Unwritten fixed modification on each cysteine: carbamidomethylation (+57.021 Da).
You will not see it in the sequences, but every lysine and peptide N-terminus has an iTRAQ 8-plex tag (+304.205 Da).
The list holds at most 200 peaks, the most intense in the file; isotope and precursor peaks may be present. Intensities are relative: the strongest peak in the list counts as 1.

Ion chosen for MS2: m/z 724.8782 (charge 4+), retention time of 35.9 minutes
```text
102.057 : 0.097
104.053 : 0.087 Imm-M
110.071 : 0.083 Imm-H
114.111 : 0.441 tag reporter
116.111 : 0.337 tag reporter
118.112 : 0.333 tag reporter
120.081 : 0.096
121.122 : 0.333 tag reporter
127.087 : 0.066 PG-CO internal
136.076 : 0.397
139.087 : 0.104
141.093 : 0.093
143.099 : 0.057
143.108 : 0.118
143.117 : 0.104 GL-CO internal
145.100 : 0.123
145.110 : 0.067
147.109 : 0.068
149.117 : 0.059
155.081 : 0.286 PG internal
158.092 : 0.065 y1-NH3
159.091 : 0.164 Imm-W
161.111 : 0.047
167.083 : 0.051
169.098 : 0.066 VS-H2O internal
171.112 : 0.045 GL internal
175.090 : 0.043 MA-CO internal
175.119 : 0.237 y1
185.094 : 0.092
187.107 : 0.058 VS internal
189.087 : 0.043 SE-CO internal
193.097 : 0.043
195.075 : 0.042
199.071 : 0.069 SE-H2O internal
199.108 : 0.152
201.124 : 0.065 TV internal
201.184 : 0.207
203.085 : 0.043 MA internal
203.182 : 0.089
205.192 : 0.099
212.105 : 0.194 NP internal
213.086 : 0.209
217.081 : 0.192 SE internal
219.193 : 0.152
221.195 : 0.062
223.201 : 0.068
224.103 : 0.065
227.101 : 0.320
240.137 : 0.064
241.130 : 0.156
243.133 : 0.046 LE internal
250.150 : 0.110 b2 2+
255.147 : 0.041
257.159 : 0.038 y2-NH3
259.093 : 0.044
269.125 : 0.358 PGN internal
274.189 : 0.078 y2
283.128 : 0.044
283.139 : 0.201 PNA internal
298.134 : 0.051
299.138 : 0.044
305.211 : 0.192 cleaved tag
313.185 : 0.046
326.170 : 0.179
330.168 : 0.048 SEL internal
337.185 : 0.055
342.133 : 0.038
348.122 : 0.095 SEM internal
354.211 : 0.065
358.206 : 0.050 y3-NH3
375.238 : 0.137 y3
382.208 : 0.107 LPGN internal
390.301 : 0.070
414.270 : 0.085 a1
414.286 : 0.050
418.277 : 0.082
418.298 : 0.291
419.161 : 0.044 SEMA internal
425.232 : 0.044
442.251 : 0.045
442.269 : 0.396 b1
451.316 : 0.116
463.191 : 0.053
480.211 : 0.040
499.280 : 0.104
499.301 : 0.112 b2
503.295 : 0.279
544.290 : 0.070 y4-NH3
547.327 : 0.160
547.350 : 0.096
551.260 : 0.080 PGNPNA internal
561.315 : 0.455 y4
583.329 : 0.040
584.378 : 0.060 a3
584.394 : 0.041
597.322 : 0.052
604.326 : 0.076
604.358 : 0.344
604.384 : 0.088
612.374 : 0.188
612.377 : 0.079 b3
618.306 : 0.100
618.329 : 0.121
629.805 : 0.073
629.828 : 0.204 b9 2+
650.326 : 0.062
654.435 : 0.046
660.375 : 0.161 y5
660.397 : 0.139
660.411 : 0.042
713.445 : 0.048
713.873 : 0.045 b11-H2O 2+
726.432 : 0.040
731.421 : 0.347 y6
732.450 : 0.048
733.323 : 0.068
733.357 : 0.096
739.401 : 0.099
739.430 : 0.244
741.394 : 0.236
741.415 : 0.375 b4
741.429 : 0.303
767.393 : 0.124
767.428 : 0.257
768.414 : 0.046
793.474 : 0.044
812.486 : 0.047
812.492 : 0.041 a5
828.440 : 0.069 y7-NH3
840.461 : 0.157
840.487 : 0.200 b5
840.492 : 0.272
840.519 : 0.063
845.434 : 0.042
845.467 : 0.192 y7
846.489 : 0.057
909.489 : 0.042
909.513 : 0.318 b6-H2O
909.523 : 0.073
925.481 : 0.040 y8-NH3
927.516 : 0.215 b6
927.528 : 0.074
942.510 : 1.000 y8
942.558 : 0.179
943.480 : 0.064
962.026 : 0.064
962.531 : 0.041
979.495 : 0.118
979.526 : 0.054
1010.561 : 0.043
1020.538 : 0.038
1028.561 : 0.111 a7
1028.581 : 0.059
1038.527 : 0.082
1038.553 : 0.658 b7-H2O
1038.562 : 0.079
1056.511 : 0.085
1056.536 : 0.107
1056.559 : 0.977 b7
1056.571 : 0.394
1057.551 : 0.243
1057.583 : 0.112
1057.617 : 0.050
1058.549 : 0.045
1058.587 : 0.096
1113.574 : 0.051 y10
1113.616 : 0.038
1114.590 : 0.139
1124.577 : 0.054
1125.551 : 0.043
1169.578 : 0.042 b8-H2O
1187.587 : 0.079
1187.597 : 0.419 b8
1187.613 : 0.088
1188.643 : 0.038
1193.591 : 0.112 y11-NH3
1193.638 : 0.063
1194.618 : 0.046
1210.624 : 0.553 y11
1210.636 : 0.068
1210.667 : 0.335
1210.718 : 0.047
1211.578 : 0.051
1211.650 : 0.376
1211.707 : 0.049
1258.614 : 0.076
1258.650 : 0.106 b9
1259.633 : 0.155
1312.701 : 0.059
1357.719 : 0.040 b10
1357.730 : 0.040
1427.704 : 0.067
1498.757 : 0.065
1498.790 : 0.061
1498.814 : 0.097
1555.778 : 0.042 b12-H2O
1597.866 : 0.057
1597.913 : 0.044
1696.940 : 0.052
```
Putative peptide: HGLEVSEMAVSELPGNPNAVWTVR
Probability: 0.98
Formula: C120[13C]7H202N35[15N]O39S | Calculated monoisotopic mass: 2895.4856 Da | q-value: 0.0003 | Protein's organism: Felis catus | Order not shown by the fragments: S11-L13, G15-N16

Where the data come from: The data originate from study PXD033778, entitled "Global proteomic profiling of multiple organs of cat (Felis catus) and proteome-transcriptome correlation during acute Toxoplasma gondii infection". The sample was sourced from Felis catus. Sample details: time: 7 days post-infection. The sample was digested using trypsin. The instrument used was TripleTOF 5600.